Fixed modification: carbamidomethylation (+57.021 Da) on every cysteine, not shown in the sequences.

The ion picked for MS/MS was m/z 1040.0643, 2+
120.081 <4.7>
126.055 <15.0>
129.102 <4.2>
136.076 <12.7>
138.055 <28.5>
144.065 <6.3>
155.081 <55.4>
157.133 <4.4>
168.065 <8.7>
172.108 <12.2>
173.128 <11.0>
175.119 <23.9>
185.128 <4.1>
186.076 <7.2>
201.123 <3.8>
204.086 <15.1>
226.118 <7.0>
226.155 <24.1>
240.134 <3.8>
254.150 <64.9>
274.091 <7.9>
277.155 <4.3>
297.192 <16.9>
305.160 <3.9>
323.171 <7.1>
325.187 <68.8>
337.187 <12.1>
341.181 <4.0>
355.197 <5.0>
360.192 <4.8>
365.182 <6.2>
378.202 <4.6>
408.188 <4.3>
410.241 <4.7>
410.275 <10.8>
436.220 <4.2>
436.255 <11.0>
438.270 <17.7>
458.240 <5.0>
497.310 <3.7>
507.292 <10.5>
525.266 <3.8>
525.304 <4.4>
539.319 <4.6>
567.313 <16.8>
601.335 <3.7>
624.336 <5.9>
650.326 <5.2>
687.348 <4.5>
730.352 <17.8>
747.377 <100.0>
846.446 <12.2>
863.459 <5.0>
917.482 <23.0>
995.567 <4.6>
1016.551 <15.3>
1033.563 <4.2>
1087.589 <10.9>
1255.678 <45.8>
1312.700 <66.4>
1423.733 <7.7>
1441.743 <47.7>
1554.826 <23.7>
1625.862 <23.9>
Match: SLPGVAIEGPAAVAVPGPAYSR
Posterior probability: 0.99
Mods: none
Chemical formula: C94H151N25O28
Intensity explained: 76%
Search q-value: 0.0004
Protein match: Heat shock protein beta-1 (HSPB1, A0A3Q2GTN6)
Organism: Equus caballus
Precursor neutral mass: 2078.114 Da
Peaks accounted for: y7 (747.377); internal PGVA (325.187); y14 (1312.700); internal PGV (254.150); internal PG (155.081); y15 (1441.743); y13 (1255.678); y17 (1625.862); y1 (175.119); y16 (1554.826); y9 (917.482); y7-NH3 (730.352); internal PGVAI (438.270); internal PGVAIE (567.313); y10 (1016.551); imm Y (136.076); y8 (846.446); b4-H2O (337.187); b5-H2O (436.255); a2 (173.128); y11 (1087.589); b6-H2O (507.292); y15-H2O (1423.733); internal PGPA (323.171); internal GPA (226.118); y6 (650.326); b4 (355.197); internal PAAVA (410.241); internal AI-CO (157.133); b6 (525.304); y3-NH3 (408.188); internal AI (185.128); internal PAA (240.134); b2 (201.123); a6 (497.310)

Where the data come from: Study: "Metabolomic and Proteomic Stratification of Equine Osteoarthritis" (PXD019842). Organism(s): Equus caballus. Recorded for this sample: material: synovial fluid; extract: ProteoMiner depleted. The proteins were cleaved with trypsin. The instrument in this experiment was Q Exactive.